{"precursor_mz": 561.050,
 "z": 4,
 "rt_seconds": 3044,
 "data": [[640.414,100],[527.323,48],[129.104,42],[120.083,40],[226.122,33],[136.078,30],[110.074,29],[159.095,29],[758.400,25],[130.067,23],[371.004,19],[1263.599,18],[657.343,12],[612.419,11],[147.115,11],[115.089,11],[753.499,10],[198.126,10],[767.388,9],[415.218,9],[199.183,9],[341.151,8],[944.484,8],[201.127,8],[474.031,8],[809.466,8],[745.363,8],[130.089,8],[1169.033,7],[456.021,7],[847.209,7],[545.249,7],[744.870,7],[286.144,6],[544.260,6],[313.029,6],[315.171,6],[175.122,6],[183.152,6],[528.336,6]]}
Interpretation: KGEVLLIPQN[Deamidated]GFWTLEMHK
Certainty: 90%
Competing matches: none
Modifications: deamidation on N10 | Calculated mass: 2240.1664 Da | Protein's organism: Homo sapiens | Measured neutral mass: 2240.171 Da | Residues the ladder does not order: K1-E3, V4-L5, P8-Q9, N10-F12, M17-H18
Matched peaks: immonium H = 110.074, immonium F = 120.083, y1-H2O = 129.104, y1-NH3 = 130.089, y1 = 147.115, immonium W = 159.095, internal-PQ-CO = 198.126, internal-PQ = 226.122, internal-GEV = 286.144, b3 = 315.171, internal-PQN[Deamidated] = 341.151, y3 = 415.218, b5 = 527.323, y4 = 544.260, a6 = 612.419, b6 = 640.414, y5 = 657.343, y12²⁺ = 744.870, b7 = 753.499, y6 = 758.400, y7 = 944.484, y10 = 1263.599

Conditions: The sample under study is from Homo sapiens. Protease for the digest: trypsin. The fragments were produced by HCD.